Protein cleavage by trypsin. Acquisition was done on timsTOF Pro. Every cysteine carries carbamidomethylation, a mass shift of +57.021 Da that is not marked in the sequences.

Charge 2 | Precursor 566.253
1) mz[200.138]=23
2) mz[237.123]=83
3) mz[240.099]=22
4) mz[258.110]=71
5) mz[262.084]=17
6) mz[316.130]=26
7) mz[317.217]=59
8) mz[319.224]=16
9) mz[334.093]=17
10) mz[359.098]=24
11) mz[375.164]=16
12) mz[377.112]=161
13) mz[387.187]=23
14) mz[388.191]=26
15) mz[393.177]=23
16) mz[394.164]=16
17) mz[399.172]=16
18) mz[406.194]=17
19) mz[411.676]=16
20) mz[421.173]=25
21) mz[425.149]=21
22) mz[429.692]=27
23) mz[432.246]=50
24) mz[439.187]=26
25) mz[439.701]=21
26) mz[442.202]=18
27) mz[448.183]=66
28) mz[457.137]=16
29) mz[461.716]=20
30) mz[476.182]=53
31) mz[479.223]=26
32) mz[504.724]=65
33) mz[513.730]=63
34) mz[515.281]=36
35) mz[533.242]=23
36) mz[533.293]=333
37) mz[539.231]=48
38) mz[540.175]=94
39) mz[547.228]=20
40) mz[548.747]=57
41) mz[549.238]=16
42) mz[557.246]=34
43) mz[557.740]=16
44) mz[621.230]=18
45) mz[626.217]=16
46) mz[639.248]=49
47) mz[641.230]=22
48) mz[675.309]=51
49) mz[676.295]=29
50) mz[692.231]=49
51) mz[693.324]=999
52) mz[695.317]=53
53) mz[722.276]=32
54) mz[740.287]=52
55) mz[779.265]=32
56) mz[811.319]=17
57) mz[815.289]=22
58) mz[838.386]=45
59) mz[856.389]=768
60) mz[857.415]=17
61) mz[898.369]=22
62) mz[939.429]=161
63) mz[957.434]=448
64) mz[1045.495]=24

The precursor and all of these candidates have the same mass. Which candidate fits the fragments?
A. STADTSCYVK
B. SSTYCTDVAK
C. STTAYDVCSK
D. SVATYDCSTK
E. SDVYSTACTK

SSTYCTDVAK, choice B. Count the b and y ions that match: 0 for A, 9 for B, 1 for C, 0 for D and 1 for E.

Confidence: 99%
What each peak is:
317.217	y3
432.246	y4
533.293	y5
693.324	y6
856.389	y7
957.434	y8
479.223	y8++
439.187	b4
815.289	b7
200.138	y2-H2O
515.281	y5-H2O
675.309	y6-H2O
676.295	y6-NH3
838.386	y7-H2O
939.429	y8-H2O
513.730	y9-H2O++
258.110	b3-H2O
421.173	b4-H2O
557.246	precursor-H2O++
557.740	precursor-NH3++
262.084	int CT
377.112	int CTD
387.187	int TDVA
425.149	int TYC
476.182	int CTDV
540.175	int YCTD